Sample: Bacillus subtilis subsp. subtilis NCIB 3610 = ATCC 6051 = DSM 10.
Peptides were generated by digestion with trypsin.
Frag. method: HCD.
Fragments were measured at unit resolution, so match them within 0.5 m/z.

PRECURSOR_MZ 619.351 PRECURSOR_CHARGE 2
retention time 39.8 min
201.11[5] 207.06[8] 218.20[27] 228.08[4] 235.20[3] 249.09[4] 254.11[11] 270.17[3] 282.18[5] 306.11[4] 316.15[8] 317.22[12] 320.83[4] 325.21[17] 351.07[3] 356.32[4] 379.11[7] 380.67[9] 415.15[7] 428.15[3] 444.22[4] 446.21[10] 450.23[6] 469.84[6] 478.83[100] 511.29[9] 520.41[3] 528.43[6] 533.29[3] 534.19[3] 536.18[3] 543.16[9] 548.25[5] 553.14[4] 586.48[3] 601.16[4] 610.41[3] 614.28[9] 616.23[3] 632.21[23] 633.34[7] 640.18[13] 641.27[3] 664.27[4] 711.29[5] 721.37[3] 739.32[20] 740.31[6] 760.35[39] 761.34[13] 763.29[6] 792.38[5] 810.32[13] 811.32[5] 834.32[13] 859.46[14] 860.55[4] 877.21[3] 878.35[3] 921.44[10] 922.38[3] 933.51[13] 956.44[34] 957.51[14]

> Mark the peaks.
{"y2 +AK": 218.20, "y3 +V": 317.22, "y4 +E": 446.21, "y5 +W": 632.21, "y6 +K": 760.35, "y6(2+)": 380.67, "y7 +V": 859.46, "y8 +P": 956.44, "y8(2+)": 478.83, "b3 +[Gln->pyro-Glu]-QAV": 282.18, "b4 +P": 379.11, "b7 +VKW": 792.38, "b8 +E": 921.44, "y2-NH3": 201.11, "y4-H2O": 428.15, "y5-H2O": 614.28, "a3": 254.11, "a4": 351.07, "a5": 450.23, "y5+i": 633.34, "y6+i": 761.34, "y7+i": 860.55, "b8+i": 922.38, "y8+i": 957.51}

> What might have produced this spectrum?
[Gln->pyro-Glu]-QAVPVKWEVAK
Estimated confidence: very strong, 99%

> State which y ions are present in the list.
y2, y3, y4, y5, y6, y7 and y8.

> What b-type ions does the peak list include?
b3, b4, b7 and b8.

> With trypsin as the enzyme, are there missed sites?
1, on the C-terminal side of K6.